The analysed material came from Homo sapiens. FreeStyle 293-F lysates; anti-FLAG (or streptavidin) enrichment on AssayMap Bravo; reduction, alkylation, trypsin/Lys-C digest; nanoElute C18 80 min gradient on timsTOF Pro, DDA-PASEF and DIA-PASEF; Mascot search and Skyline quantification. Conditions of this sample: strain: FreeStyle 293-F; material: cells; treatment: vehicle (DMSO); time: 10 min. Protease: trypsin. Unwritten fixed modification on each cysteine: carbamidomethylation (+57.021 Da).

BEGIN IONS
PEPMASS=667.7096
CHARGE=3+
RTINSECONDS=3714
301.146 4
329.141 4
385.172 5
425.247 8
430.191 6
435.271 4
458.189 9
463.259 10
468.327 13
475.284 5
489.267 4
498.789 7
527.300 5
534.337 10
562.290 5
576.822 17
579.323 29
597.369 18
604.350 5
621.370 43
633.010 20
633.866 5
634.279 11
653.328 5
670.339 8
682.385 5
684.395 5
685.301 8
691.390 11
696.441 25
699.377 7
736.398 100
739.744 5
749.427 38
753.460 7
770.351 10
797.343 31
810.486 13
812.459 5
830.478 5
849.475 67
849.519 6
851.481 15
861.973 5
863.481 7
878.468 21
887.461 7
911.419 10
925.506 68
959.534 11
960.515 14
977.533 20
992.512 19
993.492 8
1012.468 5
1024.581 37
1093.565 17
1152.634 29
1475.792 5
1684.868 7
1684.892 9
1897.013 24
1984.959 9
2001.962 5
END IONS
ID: VRLVEVGGDVQLDSVRIF 0.99
Mods: none; Precursor mass error: +0.7 ppm; Matched intensity: 55%; Cleavages seen: 13 of 17; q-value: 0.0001; Source protein: Galectin-7 (LGALS7, P47929); Species: Homo sapiens; Order taken from the database: V1-V4, I17-F18
Assignments: y7(2+) 425.247, y3 435.271, b9(2+) 463.259, b4 468.327, y8(2+) 489.267, y4 534.337, b11(2+) 576.822, b5 597.369, y5-NH3 604.350, y5 621.370, b6 696.441, y6 736.398, b7 753.460, b8 810.486, y7 849.475, b16(2+) 861.973, b9 925.506, y8-H2O 959.534, y8-NH3 960.515, y8 977.533, b10 1024.581, b11 1152.634